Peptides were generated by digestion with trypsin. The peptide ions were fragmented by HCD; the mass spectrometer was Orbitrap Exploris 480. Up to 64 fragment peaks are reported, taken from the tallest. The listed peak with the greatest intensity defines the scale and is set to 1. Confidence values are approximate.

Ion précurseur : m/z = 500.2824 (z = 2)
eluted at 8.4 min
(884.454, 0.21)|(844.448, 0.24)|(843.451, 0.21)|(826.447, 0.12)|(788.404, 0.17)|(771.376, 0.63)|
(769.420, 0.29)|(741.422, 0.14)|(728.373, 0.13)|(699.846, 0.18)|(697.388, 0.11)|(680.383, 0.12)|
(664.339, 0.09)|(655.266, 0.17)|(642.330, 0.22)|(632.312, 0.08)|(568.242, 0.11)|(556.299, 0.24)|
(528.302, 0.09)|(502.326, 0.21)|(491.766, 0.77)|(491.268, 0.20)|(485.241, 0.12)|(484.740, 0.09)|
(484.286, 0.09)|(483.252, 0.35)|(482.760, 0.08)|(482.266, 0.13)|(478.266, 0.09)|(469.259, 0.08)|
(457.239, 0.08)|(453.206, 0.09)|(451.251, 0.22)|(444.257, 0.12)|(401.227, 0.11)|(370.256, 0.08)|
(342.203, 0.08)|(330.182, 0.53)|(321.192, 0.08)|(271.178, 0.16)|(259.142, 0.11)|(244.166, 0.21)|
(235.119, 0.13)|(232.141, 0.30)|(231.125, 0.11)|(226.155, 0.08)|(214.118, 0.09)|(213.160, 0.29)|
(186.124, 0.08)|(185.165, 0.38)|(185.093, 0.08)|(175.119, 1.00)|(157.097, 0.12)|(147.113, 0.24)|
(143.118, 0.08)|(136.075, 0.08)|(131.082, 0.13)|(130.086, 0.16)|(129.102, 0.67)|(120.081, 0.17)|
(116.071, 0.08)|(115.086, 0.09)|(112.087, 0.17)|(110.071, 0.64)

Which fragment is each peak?
110.07,H immonium
112.09,R-NH3 immonium
136.08,Y immonium
175.12,y1
214.12,y4-NH3^2+
259.14,y2-NH3
330.18,y3-NH3
444.26,y4
491.27,precursor-H2O^2+
491.77,precursor-NH3^2+
528.30,a4
556.30,b4
680.38,y6
843.45,y7

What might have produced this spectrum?
1) RYHVPATR - 0.90

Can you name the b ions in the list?
b4.

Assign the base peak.
That's y1 at m/z 175.119, in other words the last residue (R), charge 1+.

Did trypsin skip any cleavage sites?
1 altogether: after R1.

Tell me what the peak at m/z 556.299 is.
The m/z 556.299 peak is b4, meaning the first 4 residues (RYHV), charge 1+.